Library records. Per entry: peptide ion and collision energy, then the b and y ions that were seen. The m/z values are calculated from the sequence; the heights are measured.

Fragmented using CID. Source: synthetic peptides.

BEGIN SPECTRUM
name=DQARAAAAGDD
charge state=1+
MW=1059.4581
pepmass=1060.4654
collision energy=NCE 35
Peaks
* 448.167:0.01 (y5)
* 471.231:0.02 (b4)
* 613.305:0.01 (b6)
* 684.342:0.02 (b7)
* 746.343:0.02 (y8)
* 755.379:0.02 (b8)
* 812.401:0.25 (b9)
* 817.380:0.02 (y9)
* 927.428:1.00 (b10)
* 945.438:0.84 (y10)
END SPECTRUM

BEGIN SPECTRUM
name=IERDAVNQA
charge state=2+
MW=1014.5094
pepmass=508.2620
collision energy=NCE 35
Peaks
* 218.114:0.10 (y2)
* 243.134:0.13 (b2)
* 257.635:0.02 (b4(2+))
* 332.156:0.24 (y3)
* 399.235:0.11 (b3)
* 431.225:0.05 (y4)
* 463.738:1.00 (b8(2+))
* 502.262:0.02 (y5)
* 514.262:0.02 (b4)
* 585.299:0.07 (b5)
* 617.289:0.02 (y6)
* 684.367:0.54 (b6)
* 773.390:0.06 (y7)
* 798.410:0.27 (b7)
END SPECTRUM

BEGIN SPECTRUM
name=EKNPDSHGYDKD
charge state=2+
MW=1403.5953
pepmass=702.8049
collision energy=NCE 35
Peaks
* 258.145:0.03 (b2)
* 262.140:0.24 (y2)
* 372.188:0.06 (b3)
* 377.167:0.12 (y3)
* 517.215:0.03 (y9(2+))
* 540.230:0.06 (y4)
* 572.239:0.12 (b10(2+))
* 574.236:0.15 (y10(2+))
* 584.267:0.18 (b5)
* 597.251:0.15 (y5)
* 636.286:1.00 (b11(2+))
* 638.284:0.45 (y11(2+))
* 671.299:0.12 (b6)
* 734.310:0.12 (y6)
* 808.358:0.06 (b7)
* 821.342:0.55 (y7)
* 865.380:0.06 (b8)
* 936.369:0.06 (y8)
* 1033.422:0.94 (y9)
* 1143.470:0.27 (b10)
* 1147.465:0.24 (y10)
END SPECTRUM

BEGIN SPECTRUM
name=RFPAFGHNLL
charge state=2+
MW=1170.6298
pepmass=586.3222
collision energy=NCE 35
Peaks
* 304.177:0.03 (b2)
* 359.229:0.01 (y3)
* 407.211:0.09 (b7(2+))
* 464.233:0.92 (b8(2+))
* 472.267:0.07 (b4)
* 496.288:0.02 (y4)
* 508.272:0.01 (y9(2+))
* 520.775:1.00 (b9(2+))
* 553.309:0.04 (y5)
* 619.335:0.07 (b5)
* 676.357:0.05 (b6)
* 700.378:0.03 (y6)
* 813.415:0.10 (b7)
* 868.468:0.03 (y8)
* 927.458:0.02 (b8)
END SPECTRUM

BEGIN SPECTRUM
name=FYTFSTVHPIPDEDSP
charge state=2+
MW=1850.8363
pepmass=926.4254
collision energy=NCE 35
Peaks
* 412.187:0.05 (b3)
* 447.172:0.02 (y4)
* 540.761:0.04 (b9(2+))
* 553.262:0.01 (y10(2+))
* 559.255:0.03 (b4)
* 646.287:0.01 (b5)
* 659.252:0.58 (y6)
* 703.343:0.01 (b12(2+))
* 767.864:0.04 (b13(2+))
* 771.360:0.06 (y14(2+))
* 772.336:0.02 (y7)
* 825.378:0.11 (b14(2+))
* 846.403:0.08 (b7)
* 852.891:0.02 (y15(2+))
* 869.389:1.00 (y8)
* 983.462:0.12 (b8)
* 1006.448:0.14 (y9)
* 1080.515:0.02 (b9)
* 1105.516:0.02 (y10)
* 1193.599:0.95 (b10)
* 1206.564:0.13 (y11)
* 1293.596:0.17 (y12)
* 1405.679:0.04 (b12)
* 1440.664:0.05 (y13)
* 1534.721:0.05 (b13)
* 1541.712:0.04 (y14)
* 1649.748:0.16 (b14)
* 1736.780:0.06 (b15)
END SPECTRUM

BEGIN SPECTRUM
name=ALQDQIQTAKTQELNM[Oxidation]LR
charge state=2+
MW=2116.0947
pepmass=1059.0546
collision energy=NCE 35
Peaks
* 549.281:0.18 (y4)
* 556.273:0.09 (b5)
* 662.365:0.27 (y5)
* 669.357:0.27 (b6)
* 791.408:0.18 (y6)
* 797.415:0.09 (b7)
* 845.451:0.91 (y14(2+))
* 898.463:0.09 (b8)
* 902.965:0.36 (y15(2+))
* 919.467:0.27 (y7)
* 966.994:0.18 (y16(2+))
* 969.500:0.27 (b9)
* 1020.514:1.00 (y8)
* 1023.536:0.18 (y17(2+))
* 1148.609:0.73 (y9)
* 1198.643:0.18 (b11)
* 1219.646:0.45 (y10)
* 1320.694:0.64 (y11)
* 1326.701:0.09 (b12)
* 1448.753:0.45 (y12)
* 1455.744:0.18 (b13)
* 1561.837:0.18 (y13)
END SPECTRUM

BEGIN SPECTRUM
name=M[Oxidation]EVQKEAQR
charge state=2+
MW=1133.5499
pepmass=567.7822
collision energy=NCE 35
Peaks
* 175.119:0.15 (y1)
* 252.132:0.08 (y4(2+))
* 277.085:0.23 (b2)
* 374.215:0.69 (y3)
* 376.154:0.58 (b3)
* 380.209:0.15 (y6(2+))
* 429.743:0.81 (y7(2+))
* 503.257:1.00 (y4)
* 504.212:0.46 (b4)
* 632.307:0.35 (b5)
* 759.411:0.85 (y6)
* 761.350:0.31 (b6)
* 832.387:0.08 (b7)
* 858.479:0.73 (y7)
* 960.445:0.08 (b8)
END SPECTRUM

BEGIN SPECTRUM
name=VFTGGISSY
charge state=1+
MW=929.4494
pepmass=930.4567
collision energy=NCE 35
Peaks
* 269.113:0.01 (y2)
* 348.192:0.02 (b3)
* 356.145:0.06 (y3)
* 462.235:0.13 (b5)
* 469.229:0.07 (y4)
* 526.251:0.09 (y5)
* 575.319:1.00 (b6)
* 583.272:0.25 (y6)
* 662.351:0.31 (b7)
* 684.320:0.72 (y7)
* 749.383:0.52 (b8)
* 831.388:0.06 (y8)
END SPECTRUM

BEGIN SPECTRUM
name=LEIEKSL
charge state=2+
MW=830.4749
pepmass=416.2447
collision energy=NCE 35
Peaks
* 219.134:0.02 (y2)
* 243.134:0.56 (b2)
* 295.181:0.02 (y5(2+))
* 347.229:0.04 (y3)
* 356.218:0.04 (b3)
* 476.271:0.14 (y4)
* 485.261:0.02 (b4)
* 589.356:1.00 (y5)
* 613.356:0.02 (b5)
* 700.388:0.05 (b6)
* 718.398:0.07 (y6)
END SPECTRUM

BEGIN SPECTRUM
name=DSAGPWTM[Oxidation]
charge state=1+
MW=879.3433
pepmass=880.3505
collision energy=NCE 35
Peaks
* 267.101:0.06 (y2)
* 453.180:0.05 (y3)
* 550.233:0.95 (y4)
* 607.254:1.00 (y5)
* 614.257:0.32 (b6)
* 678.292:0.67 (y6)
* 715.305:0.90 (b7)
* 765.324:0.10 (y7)
END SPECTRUM

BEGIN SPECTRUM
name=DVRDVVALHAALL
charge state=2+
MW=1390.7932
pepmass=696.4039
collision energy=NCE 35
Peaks
* 453.792:0.01 (y9(2+))
* 486.231:0.02 (b4)
* 503.277:0.30 (b9(2+))
* 524.319:0.09 (y5)
* 538.796:0.43 (b10(2+))
* 574.315:1.00 (b11(2+))
* 585.299:0.03 (b5)
* 589.356:0.02 (y11(2+))
* 630.857:0.91 (b12(2+))
* 637.403:0.03 (y6)
* 638.890:0.22 (y12(2+))
* 684.367:0.03 (b6)
* 708.440:0.02 (y7)
* 755.405:0.06 (b7)
* 807.509:0.03 (y8)
* 868.489:0.24 (b8)
* 906.577:0.01 (y9)
* 1005.548:0.07 (b9)
* 1076.585:0.01 (b10)
END SPECTRUM

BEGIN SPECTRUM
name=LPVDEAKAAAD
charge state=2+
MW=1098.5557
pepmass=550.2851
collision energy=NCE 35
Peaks
* 205.082:0.04 (y2)
* 211.144:0.06 (b2)
* 310.213:0.04 (b3)
* 347.156:0.02 (y4)
* 412.729:0.02 (b8(2+))
* 425.239:0.07 (b4)
* 445.217:0.02 (y9(2+))
* 448.248:0.06 (b9(2+))
* 475.251:0.07 (y5)
* 483.766:0.11 (b10(2+))
* 493.743:1.00 (y10(2+))
* 554.282:0.01 (b5)
* 625.319:0.08 (b6)
* 675.331:0.10 (y7)
* 753.414:0.05 (b7)
* 790.358:0.29 (y8)
* 824.451:0.04 (b8)
* 889.426:0.22 (y9)
* 895.488:0.09 (b9)
* 966.525:0.03 (b10)
* 986.479:0.05 (y10)
END SPECTRUM

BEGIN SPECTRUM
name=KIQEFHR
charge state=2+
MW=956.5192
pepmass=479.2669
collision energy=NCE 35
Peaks
* 175.119:0.15 (y1)
* 242.186:0.09 (b2)
* 312.178:0.09 (y2)
* 358.677:0.04 (y5(2+))
* 370.245:0.05 (b3)
* 392.211:0.02 (b6(2+))
* 415.219:0.35 (y6(2+))
* 459.246:0.22 (y3)
* 499.287:0.05 (b4)
* 588.289:0.30 (y4)
* 646.356:0.02 (b5)
* 716.347:1.00 (y5)
* 783.415:0.26 (b6)
* 829.432:0.54 (y6)
END SPECTRUM